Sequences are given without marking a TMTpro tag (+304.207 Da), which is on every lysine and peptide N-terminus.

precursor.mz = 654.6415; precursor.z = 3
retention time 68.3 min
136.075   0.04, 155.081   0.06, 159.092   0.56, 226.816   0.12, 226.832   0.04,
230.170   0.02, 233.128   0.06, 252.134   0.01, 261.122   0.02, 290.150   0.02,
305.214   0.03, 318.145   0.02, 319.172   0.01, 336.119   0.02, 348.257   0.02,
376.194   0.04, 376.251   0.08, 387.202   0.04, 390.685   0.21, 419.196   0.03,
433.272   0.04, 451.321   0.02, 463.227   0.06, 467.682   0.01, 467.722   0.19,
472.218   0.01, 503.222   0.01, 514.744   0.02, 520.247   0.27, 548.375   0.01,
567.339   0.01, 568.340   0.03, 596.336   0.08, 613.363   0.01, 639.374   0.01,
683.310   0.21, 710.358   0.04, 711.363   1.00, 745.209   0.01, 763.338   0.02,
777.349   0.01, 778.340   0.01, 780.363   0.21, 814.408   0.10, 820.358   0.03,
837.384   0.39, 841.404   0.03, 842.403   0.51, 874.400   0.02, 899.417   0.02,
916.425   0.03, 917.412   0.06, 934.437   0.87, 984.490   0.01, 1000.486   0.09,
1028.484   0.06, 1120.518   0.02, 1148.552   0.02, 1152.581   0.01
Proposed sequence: AGYDMWPGPYGSGGSR
Est. probability: 99%
Mods: only the fixed ones
Chemical formula: C81[13C]7H125N21[15N]2O26S
Monoisotopic mass: 1960.9062 Da
Error: -1.8 ppm
Residues the ladder does not order: G14-R16
Marked peaks:
mz,ion
136.075,Y immonium
155.081,internal PG
159.092,W immonium
233.128,internal PY-CO
252.134,internal PGP
261.122,internal PY
305.214,whole tag
318.145,internal GPY
319.172,y3
336.119,internal GYD
348.257,a1
376.194,y4
376.251,b1
390.685,y8++
419.196,y9++
433.272,b2
463.227,y5
467.722,y10++
472.218,internal PGPYG
503.222,y6-NH3
520.247,y6
568.340,a3
596.336,b3
683.310,y7
711.363,b4
763.338,y8-NH3
780.363,y8
814.408,a5
820.358,y9-NH3
837.384,y9
842.403,b5
916.425,y10-H2O
917.412,y10-NH3
934.437,y10
1000.486,a6
1028.484,b6
1120.518,y11

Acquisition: Protease for the digest: trypsin. The instrument was Orbitrap Fusion Lumos.